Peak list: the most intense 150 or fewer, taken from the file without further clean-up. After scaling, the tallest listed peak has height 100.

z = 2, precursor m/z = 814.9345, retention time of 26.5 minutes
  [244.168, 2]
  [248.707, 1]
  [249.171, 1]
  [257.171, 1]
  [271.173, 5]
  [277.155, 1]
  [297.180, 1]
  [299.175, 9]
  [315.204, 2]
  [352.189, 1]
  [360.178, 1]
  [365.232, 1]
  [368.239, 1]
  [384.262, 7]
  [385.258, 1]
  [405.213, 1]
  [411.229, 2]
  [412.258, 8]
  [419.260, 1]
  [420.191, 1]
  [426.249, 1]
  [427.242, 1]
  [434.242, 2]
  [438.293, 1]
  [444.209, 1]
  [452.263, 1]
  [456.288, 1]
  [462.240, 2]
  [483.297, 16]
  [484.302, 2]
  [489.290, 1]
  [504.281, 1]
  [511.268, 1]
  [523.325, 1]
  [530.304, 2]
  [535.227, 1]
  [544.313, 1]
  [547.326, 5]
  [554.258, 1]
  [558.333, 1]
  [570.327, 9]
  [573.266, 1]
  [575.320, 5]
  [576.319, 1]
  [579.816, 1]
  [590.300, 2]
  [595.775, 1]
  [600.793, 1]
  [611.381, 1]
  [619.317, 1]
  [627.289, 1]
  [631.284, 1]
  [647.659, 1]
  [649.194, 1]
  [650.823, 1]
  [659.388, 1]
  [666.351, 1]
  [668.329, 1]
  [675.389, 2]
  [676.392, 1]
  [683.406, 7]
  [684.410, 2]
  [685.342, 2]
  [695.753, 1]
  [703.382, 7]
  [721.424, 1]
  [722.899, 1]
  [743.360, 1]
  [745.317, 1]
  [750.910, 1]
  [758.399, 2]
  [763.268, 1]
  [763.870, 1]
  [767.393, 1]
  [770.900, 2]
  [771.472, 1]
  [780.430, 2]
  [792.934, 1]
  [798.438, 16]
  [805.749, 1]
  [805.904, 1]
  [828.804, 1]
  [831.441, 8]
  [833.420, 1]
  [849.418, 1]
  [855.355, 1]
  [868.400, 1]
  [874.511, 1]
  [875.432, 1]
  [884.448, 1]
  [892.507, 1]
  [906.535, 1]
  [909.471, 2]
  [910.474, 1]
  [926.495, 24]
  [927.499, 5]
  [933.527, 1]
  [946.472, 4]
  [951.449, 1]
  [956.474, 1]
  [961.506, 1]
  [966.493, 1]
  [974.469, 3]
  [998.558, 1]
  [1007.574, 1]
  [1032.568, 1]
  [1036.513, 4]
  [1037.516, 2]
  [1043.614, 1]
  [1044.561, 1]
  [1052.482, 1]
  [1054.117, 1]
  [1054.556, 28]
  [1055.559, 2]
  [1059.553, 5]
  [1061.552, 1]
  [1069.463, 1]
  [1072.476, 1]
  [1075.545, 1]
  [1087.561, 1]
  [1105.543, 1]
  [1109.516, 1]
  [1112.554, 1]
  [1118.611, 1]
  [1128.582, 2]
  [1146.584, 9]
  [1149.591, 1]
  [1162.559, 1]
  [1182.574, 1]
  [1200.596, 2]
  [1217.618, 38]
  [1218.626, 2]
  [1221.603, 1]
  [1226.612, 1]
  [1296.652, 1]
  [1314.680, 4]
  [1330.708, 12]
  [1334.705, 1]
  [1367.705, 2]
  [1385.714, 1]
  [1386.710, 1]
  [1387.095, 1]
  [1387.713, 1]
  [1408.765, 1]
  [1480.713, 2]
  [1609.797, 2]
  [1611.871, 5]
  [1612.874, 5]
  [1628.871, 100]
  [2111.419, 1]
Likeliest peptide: AGGLIYQQDLSPAAPK
Assignment confidence: secure, 99%
Modified residues: none
Monoisotopic mass: 1627.8570 Da
Mass error: -1.5 ppm
Share of listed intensity explained: 76%
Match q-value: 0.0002
Protein: Trafficking protein particle complex subunit (AM587_10010350, W2KMG5)
Neutral mass: 1627.854 Da
What each peak is:
y2 244.168
y3 315.204
y5 483.297
y6 570.327
y7 683.406
y8 798.438
y9 926.495
y10 1054.556
y11 1217.618
y12 1330.708
y14++ 750.910
b4 299.175
b5 412.258
b6 575.320
b7 703.382
b8 831.441
b9 946.472
b10 1059.553
b11 1146.584
b13 1314.680
b14 1385.714
y8-H2O 780.430
y9-NH3 909.471
y11-NH3 1200.596
y11-NH3++ 600.793
y15-NH3++ 770.900
b11-H2O 1128.582
b12-NH3 1226.612
b13-H2O 1296.652
b14-H2O 1367.705
a5 384.262
a6 547.326
a7 675.389
precursor 1628.871
internal IY 277.155
internal IYQ 405.213
internal YQQ 420.191
internal QDLS 444.209
y5 13C 484.302
b6 13C 576.319
a7 13C 676.392
y7 13C 684.410
y9-NH3 13C 910.474
y9 13C 927.499
y10 13C 1055.559
y11 13C 1218.626
b14 13C 1386.710
b14 13C2 1387.713

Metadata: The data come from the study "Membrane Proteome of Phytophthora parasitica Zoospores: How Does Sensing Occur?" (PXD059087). This one is from Phytophthora nicotianae. Recorded for this sample: material: zoospore flagella membrane fraction; time: zoospore stage; medium: V8 liquid medium, then 2% water agar for 7 days, zoospores released in water; extract: membrane-enriched (Mem-PER), SDS-PAGE gel band in-gel tryptic digest. Cleaved with trypsin. Mass spectrometer: timsTOF Pro.